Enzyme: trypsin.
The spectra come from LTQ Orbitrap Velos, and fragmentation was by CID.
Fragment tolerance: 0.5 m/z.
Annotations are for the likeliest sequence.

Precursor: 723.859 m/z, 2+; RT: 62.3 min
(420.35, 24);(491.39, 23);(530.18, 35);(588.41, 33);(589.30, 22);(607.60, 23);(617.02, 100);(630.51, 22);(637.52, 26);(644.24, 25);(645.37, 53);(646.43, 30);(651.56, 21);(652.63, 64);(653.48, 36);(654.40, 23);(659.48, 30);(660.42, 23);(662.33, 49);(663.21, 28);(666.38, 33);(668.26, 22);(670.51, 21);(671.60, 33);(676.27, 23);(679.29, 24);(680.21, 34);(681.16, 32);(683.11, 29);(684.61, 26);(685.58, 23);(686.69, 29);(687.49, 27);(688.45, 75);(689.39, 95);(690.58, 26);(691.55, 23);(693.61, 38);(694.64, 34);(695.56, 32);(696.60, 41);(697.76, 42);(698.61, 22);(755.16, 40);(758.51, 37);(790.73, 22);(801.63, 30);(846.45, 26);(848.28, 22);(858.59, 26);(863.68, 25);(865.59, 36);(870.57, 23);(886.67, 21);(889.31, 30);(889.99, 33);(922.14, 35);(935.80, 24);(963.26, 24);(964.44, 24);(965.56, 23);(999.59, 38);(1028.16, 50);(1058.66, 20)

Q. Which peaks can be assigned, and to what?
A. {"530.18": "y4 or y8++", "617.02": "y10++", "645.37": "y5", "646.43": "y5 13C", "666.38": "y11++", "689.39": "b6", "690.58": "b6 13C", "758.51": "y6", "886.67": "y7", "1058.66": "y8"}

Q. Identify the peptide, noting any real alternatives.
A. DVSSD(+57.02)QLDEILR
Confidence in the match: 0.85
Other candidates: none

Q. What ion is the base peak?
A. Identity of m/z 617.02: y10++ - the last 10 residues (SSDQLDEILR), charge 2+.